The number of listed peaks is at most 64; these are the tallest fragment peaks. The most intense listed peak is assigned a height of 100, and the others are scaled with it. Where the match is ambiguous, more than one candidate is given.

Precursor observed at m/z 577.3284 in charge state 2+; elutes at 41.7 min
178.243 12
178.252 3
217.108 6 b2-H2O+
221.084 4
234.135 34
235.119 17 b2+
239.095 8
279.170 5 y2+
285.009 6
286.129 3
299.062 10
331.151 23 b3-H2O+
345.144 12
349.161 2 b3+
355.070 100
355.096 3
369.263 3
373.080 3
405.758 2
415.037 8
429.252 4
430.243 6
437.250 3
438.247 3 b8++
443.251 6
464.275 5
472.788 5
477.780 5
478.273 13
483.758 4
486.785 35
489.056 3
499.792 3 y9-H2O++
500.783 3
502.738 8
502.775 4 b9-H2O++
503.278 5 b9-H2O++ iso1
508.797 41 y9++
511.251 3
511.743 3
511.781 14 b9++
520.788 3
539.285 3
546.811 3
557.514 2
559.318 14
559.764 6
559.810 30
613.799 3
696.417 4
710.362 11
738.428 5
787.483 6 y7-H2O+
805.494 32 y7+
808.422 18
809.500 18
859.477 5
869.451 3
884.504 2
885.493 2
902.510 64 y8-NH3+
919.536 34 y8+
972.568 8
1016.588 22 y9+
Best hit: HPNTRIGVFL
Reliability: confident
Competing matches: none close
PTMs: none
Molecular formula: C53H84N16O13
Monoisotopic mass: 1152.6404 Da
Error: +1.6 ppm
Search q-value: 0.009
Protein: NADPH oxidase 2 (CYBB, P04839)
Residues: 527-536
Precursor neutral mass: 1152.642 Da
Residues whose order the peaks leave open: T4-V8
Probable second peptide in the scan: VLRAQQLYY [z=2] - y2+ (345.144), b3+ (369.263), b6+ (696.417), b7+ (809.500), b8+ (972.568)

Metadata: Derived from Homo sapiens. Sample conditions: material: CD34-enriched hematopoietic progenitor cells from mobilized blood; clinical group: benign (no hematological malignancy); extract: HLA class I peptides (W6/32 immunoaffinity); method: nano-LC-MS/MS, Orbitrap Fusion Lumos, CID, positive. No protease was used to prepare these peptides. Tandem mass spectra were obtained by CID.